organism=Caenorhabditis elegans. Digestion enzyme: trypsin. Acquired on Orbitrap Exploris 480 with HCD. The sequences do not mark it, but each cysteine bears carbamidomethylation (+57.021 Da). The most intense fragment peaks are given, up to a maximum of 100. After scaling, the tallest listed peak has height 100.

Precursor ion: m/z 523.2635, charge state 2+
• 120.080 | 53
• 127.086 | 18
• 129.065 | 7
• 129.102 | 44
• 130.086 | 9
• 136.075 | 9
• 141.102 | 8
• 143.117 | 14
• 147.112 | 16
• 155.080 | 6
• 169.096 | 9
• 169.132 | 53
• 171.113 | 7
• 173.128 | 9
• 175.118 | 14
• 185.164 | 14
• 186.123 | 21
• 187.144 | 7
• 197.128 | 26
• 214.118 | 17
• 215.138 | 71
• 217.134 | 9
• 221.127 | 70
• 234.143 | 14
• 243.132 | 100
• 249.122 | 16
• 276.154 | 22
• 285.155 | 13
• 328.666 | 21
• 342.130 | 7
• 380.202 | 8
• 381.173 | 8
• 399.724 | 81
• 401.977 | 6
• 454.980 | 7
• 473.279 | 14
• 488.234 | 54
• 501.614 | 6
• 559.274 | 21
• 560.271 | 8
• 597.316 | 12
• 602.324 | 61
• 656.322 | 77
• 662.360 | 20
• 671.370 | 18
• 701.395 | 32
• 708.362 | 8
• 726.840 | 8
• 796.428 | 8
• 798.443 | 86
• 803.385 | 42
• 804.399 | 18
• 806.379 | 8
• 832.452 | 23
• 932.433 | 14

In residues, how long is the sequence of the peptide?
Length: 9 residues.

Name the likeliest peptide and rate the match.
1. IEFPAPDEK, 99%

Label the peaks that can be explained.
120.080 imm(F), 129.102 y1-H2O, 130.086 y1-NH3, 147.112 y1, 215.138 a2, 243.132 b2, 276.154 y2, 328.666 y6^2, 342.130 internal PDE, 381.173 internal PAPD, 488.234 y4, 559.274 y5, 656.322 y6, 803.385 y7, 932.433 y8